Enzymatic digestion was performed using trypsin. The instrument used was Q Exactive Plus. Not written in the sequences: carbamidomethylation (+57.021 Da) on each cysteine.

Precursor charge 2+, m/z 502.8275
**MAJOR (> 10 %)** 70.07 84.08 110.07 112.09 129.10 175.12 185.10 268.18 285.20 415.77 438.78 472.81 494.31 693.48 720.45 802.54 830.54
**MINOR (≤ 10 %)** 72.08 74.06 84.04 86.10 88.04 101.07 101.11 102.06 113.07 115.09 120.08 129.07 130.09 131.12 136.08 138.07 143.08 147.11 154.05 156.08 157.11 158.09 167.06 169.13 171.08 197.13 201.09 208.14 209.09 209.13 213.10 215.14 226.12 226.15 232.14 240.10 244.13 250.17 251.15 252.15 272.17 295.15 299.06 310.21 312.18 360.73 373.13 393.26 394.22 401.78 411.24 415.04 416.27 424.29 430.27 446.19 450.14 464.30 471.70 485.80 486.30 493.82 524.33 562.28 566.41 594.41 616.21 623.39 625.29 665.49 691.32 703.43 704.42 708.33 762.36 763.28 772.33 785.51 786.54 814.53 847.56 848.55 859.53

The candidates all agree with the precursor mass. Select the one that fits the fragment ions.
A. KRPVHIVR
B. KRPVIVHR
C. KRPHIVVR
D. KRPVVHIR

Answer: B, KRPVIVHR. b and y ions that find a matching peak: 9 for A, 13 for B, 8 for C and 9 for D.

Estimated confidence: very high
Interpreted peaks: 720.45 -> y6, 175.12 -> y1, 494.31 -> parent-NH3²⁺, 268.18 -> b2-NH3, 285.20 -> b2, 830.54 -> b7, 84.08 -> immonium K-NH3, 110.07 -> immonium H, 70.07 -> immonium P, 438.78 -> y7²⁺, 693.48 -> b6, 415.77 -> b7²⁺, 112.09 -> immonium R-NH3, 802.54 -> a7, 72.08 -> immonium V, 86.10 -> immonium L/I, 493.82 -> parent-H2O²⁺, 157.11 -> y1-H2O, 295.15 -> y2-NH3, 703.43 -> y6-NH3, 360.73 -> y6²⁺, 158.09 -> y1-NH3, 524.33 -> y4, 197.13 -> PV internal, 169.13 -> PV-CO internal, 594.41 -> b5, 101.11 -> a1, 312.18 -> y2, 411.24 -> y3, 394.22 -> y3-NH3, 310.21 -> PVI internal, 566.41 -> a5, 623.39 -> y5, 464.30 -> b4-NH3, 430.27 -> y7-NH3²⁺, 859.53 -> y7-NH3